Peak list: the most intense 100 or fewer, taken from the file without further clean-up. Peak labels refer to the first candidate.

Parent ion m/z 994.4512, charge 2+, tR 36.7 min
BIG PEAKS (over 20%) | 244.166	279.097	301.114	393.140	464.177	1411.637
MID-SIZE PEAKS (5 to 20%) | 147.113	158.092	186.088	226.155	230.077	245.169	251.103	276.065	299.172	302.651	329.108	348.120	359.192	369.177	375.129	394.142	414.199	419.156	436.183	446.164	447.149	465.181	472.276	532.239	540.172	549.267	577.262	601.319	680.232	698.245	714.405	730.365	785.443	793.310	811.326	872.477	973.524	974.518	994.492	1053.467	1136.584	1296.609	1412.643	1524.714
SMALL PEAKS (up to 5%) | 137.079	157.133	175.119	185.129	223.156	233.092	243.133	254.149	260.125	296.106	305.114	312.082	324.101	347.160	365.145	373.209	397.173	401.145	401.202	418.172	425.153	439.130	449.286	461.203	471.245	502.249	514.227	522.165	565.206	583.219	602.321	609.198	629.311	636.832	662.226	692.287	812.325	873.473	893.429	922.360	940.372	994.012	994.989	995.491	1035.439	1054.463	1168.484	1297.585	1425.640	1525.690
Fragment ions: y1 = 147.113, y2 = 244.166, y3 = 359.192, y4 = 472.276, y5 = 601.319, y6 = 714.405, y7 = 785.443, y8 = 872.477, y9 = 973.524, y10 = 1136.584, y11 = 1296.609, y12 = 1411.637, y13 = 1524.714, b2 = 279.097, b3 = 393.140, b4 = 464.177, b5 = 577.262, b6 = 692.287, y2-H2O = 226.155, b3-H2O = 375.129, b4-H2O = 446.164, b4-NH3 = 447.149, a2 = 251.103, a3 = 365.145, a4 = 436.183, a5 = 549.267, internal-AI-CO = 157.133, internal-NA-CO = 158.092, internal-AI = 185.129, internal-NA = 186.088, internal-DN = 230.077, internal-IE = 243.133, internal-TSA = 260.125, internal-DC[Carbamidomethyl] = 276.065, internal-C[Carbamidomethyl]Y-CO = 296.106, internal-NAI = 299.172, internal-DNA = 301.114, internal-C[Carbamidomethyl]Y = 324.101, internal-TSAI = 373.209, internal-SAIE = 401.202, internal-DNAI = 414.199, internal-DC[Carbamidomethyl]Y = 439.130, internal-IELD = 471.245, internal-DC[Carbamidomethyl]YT = 540.172, y2 13C = 245.169, b3 13C = 394.142, b4 13C = 465.181, y5 13C = 602.321, y8 13C = 873.473, y12 13C = 1412.643
Rank 1: YDNAIDC[Carbamidomethyl]YTSAIELDPK (confidence 0.99)
Modified residues: carbamidomethylation on C7
Molecular formula: C86H130N20O32S
Monoisotopic mass: 1986.8881 Da
Error: -0.1 ppm
Explained intensity: 71%
Bond coverage: 15 of 16
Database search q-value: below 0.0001
From protein: Stress-induced-phosphoprotein 1 (EmuJ_000264900, A0A087W2F4)
Precursor neutral mass: 1986.888 Da

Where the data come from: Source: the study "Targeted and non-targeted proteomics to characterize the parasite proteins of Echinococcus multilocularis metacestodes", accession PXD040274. Taxon: Echinococcus multilocularis. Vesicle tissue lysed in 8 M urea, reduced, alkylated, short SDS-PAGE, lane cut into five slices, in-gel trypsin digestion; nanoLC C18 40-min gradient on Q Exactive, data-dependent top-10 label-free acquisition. The digestion used trypsin. Fragmented by HCD.